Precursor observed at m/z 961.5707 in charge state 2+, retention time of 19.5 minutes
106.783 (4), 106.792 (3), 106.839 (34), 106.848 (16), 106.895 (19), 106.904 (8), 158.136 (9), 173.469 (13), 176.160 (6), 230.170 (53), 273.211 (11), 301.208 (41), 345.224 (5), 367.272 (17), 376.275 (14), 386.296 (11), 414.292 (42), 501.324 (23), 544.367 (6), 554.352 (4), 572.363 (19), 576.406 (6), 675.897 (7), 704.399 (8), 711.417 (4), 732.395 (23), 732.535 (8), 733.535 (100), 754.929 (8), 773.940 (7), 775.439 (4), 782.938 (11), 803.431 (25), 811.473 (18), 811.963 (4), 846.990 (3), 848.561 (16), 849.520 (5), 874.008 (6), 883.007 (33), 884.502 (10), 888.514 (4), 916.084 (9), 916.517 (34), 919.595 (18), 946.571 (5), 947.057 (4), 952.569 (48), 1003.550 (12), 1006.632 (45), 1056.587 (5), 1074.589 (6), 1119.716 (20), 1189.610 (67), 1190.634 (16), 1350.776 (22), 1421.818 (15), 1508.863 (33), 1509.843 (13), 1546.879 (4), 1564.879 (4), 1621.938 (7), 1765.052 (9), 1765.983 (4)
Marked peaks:
376.275 → y1
733.535 → y2
848.561 → y3
919.595 → y4
1006.632 → y5
1119.716 → y6
1350.776 → y8
675.897 → y8²⁺
1421.818 → y9
711.417 → y9²⁺
1508.863 → y10
754.929 → y10²⁺
1621.938 → y11
811.473 → y11²⁺
301.208 → b1
414.292 → b2
501.324 → b3
572.363 → b4
732.395 → b5
803.431 → b6
916.517 → b7
1003.550 → b8
1074.589 → b9
1189.610 → b10
1546.879 → b11
773.940 → b11²⁺
554.352 → b4-H2O
273.211 → a1
386.296 → a2
544.367 → a4
704.399 → a5
775.439 → a6
888.514 → a7
952.569 → precursor-H2O²⁺
230.170 → tag ion
Rank 1: (+229.16)-AISAC(+57.02)ALSADK(+229.16)K(+229.16) [near certain]
Calculated mass: 1921.1275 Da
Matched intensity: 73%
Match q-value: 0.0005
Neutral mass: 1921.127 Da

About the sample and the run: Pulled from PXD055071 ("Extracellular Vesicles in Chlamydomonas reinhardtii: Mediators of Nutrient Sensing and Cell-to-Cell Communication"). The sample was prepared from Chlamydomonas reinhardtii. Recorded for this sample: material: extracellular vesicles from culture medium. Protease used: trypsin. The instrument was Orbitrap Fusion, and the fragmentation method was HCD.